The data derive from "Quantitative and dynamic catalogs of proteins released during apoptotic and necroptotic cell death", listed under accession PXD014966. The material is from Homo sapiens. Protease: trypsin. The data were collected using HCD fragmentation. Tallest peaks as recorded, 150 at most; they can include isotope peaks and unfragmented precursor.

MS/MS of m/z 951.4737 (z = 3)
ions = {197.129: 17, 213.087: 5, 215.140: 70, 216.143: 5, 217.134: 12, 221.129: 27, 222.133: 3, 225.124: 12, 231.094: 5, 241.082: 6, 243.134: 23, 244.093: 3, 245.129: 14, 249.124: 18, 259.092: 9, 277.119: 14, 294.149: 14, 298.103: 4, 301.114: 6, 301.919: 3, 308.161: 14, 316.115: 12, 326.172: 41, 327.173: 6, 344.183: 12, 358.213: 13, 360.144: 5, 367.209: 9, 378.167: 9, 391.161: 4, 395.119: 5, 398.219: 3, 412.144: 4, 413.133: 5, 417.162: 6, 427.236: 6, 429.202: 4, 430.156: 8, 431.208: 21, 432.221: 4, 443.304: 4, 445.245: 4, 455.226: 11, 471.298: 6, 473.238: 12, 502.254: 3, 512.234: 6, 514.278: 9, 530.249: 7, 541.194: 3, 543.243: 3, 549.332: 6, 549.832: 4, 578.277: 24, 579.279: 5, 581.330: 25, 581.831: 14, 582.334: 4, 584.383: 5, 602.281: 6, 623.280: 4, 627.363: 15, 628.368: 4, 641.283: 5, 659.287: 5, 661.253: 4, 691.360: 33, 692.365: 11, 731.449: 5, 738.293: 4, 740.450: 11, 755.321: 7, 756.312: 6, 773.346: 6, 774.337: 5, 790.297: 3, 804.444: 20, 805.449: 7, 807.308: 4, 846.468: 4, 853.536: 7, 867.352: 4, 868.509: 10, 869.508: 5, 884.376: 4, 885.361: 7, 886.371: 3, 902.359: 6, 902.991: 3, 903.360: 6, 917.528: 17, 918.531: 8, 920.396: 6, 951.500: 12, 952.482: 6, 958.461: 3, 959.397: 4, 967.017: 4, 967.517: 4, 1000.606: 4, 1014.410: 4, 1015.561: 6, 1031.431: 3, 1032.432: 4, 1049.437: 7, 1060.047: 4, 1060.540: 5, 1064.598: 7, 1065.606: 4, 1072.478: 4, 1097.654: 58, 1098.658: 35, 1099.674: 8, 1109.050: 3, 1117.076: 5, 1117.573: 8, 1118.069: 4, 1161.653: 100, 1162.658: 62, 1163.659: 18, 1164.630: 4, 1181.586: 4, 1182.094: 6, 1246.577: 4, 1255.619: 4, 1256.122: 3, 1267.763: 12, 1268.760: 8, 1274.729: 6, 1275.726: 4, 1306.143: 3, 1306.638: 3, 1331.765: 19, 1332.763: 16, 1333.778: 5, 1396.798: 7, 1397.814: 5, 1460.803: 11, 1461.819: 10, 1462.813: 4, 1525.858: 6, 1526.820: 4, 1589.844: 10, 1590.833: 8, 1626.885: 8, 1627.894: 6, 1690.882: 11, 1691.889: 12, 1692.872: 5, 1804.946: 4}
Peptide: EITFENGEELTEEGLPFLILFHM[+15.9949]K
Assignment confidence: very strong, 99%
Monoisotopic mass: 2851.3990 Da
Precursor mass error: +0.1 ppm
Share of listed intensity explained: 79%
Cleavages seen: 20 of 23
Protein: Endoplasmic reticulum resident protein 44 (ERP44, Q9BS26)
Position in protein: 247-270
Taxon: Homo sapiens
Interpreted peaks: y2 294.149; y3 431.208; y4 578.277; y5 691.360; y6 804.444; y7 917.528; y8 1064.598; y9 1161.653; y9²⁺ 581.330; y10 1274.729; y11 1331.765; y12 1460.803; y13 1589.844; y14 1690.882; y16²⁺ 967.017; y18²⁺ 1060.047; y19²⁺ 1117.076; y20²⁺ 1181.586; b2 243.134; b3 344.183; b8 920.396; b9 1049.437; y2-NH3 277.119; y3-CH4SO 367.209; y4-CH4SO 514.278; y5-CH4SO 627.363; y6-CH4SO 740.450; y7-CH4SO 853.536; y8-CH4SO 1000.606; y9-CH4SO 1097.654; y9-CH4SO²⁺ 549.332; y11-CH4SO 1267.763; y12-CH4SO 1396.798; y14-CH4SO 1626.885; b2-H2O 225.124; b3-H2O 326.172; b4-H2O 473.238; b5-H2O 602.281; b7-H2O 773.346; b7-NH3 774.337; b9-H2O 1031.431; a2 215.140; internal PF-CO 217.134; internal TF-CO 221.129; internal EE-H2O 241.082; internal EN 244.093; internal PF 245.129; internal TF 249.124; internal EE 259.092; internal GEE-H2O 298.103; internal ENG 301.114; internal GEE 316.115; internal LPF 358.213; internal TEE 360.144; internal TFE 378.167; internal FEN 391.161; internal LFH 398.219; internal TEEG 417.162; internal GEEL 429.202; internal ENGE 430.156; internal LPFL 471.298; internal PFLIL 584.383; internal PFLILF 731.449; a2 13C 216.143; internal TF-CO 13C 222.133; b3-H2O 13C 327.173; y9-CH4SO²⁺ 13C 549.832; y4 13C 579.279; y9²⁺ 13C 581.831; y9²⁺ 13C2 582.334; y5-CH4SO 13C 628.368; y5 13C 692.365; y6 13C 805.449; y7 13C 918.531; y16²⁺ 13C 967.517; b9-H2O 13C 1032.432; y18²⁺ 13C 1060.540; y8 13C 1065.606; y9-CH4SO 13C 1098.658; y19²⁺ 13C 1117.573; y19²⁺ 13C2 1118.069; y9 13C 1162.658; y9 13C2 1163.659; y20²⁺ 13C 1182.094; y11-CH4SO 13C 1268.760; y10 13C 1275.726; y11 13C 1332.763; y12 13C 1461.819; y12 13C2 1462.813; y14-CH4SO 13C 1627.894; y14 13C 1691.889